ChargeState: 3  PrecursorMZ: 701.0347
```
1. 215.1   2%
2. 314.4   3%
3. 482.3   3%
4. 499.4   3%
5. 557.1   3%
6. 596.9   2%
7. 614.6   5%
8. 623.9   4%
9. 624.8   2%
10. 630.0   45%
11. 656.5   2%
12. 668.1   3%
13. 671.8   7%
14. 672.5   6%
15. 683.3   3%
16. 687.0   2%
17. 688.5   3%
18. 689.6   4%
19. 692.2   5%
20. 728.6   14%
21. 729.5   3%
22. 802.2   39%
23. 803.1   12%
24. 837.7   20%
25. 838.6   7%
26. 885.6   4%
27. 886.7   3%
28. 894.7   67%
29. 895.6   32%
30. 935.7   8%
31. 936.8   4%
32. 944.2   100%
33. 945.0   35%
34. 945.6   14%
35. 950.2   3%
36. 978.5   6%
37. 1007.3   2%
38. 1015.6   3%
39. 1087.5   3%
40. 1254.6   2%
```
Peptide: TLVNAFLDDMHRPALPYK
Posterior probability: 0.99
Next best: none close
Molecular formula: C96H149N25O26S
Precursor error: -0.2 ppm
Neutral mass: 2100.082 Da
Fragment matches: 215.1 = b2 | 314.4 = b3 | 499.4 = b5 | 557.1 = y9²⁺ | 596.9 = y15³⁺ | 614.6 = y10²⁺ | 671.8 = y11²⁺ | 688.5 = y6 | 728.6 = y12²⁺ | 802.2 = y13²⁺ | 837.7 = y14²⁺ | 885.6 = y15-H2O²⁺ | 894.7 = y15²⁺ | 944.2 = y16²⁺

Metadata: The study's record names Bathymodiolus thermophilus and Bathymodiolus azoricus. Proteolytic enzyme: trypsin. Expect fragment mass errors of up to 0.5 m/z.